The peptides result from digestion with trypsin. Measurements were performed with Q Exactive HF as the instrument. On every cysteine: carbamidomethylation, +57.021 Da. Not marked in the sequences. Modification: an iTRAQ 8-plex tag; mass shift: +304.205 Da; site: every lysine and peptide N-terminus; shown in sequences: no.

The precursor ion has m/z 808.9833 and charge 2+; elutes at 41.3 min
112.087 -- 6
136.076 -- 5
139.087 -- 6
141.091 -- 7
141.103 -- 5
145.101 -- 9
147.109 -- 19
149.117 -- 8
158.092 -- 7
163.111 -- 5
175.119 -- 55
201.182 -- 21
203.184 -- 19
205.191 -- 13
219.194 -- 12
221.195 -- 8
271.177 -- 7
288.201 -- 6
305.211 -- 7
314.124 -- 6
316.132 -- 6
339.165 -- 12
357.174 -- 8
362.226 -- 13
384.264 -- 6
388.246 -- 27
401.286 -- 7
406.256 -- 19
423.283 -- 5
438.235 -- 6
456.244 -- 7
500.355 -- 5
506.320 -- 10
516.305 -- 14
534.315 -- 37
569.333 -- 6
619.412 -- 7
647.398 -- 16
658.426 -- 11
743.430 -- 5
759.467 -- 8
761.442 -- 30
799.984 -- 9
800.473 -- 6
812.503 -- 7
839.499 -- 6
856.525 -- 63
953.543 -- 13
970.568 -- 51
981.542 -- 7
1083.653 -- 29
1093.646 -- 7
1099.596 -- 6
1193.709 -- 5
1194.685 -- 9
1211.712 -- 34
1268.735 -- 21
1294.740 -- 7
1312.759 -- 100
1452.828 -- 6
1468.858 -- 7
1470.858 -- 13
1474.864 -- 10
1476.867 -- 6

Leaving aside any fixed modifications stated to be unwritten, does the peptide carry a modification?
No reportable modification.

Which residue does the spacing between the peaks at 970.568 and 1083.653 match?
Delta = 113.085; match: leucine or isoleucine (L/I) (residue mass 113.084).

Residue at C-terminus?
It is arginine (R).

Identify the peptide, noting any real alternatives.
1. TQINPTGTVLLR: 99%

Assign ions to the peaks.
b10-NH3 at 1312.76; y8 at 856.53; y1 at 175.12; y9 at 970.57; b2 at 534.32; y11 at 1211.71; b4 at 761.44; y10 at 1083.65; b1 at 406.26; b3 at 647.40; b2-H2O at 516.31; y9-NH3 at 953.54; y6 at 658.43; a2 at 506.32; prec-H2O++ at 799.98; y11-NH3 at 1194.69; y7 at 759.47; int(PTGT) at 357.17; int(PTGTV) at 456.24; cleaved tag at 305.21; y2-NH3 at 271.18; y1-NH3 at 158.09; a3 at 619.41; y3 at 401.29; y8-NH3 at 839.50; immonium R-NH3 at 112.09; prec-NH3++ at 800.47; b8-H2O at 1099.60; y2 at 288.20; y3-NH3 at 384.26; b4-H2O at 743.43; y11-H2O at 1193.71; y4 at 500.36

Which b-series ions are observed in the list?
b1, b2, b3 and b4.

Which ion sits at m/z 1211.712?
Peak m/z 1211.712 -> y11: the last 11 residues (QINPTGTVLLR), charge 1+.

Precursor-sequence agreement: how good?
A theoretical m/z of 808.9855 puts the error at -2.7 ppm.

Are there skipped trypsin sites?
Missed cleavages: none.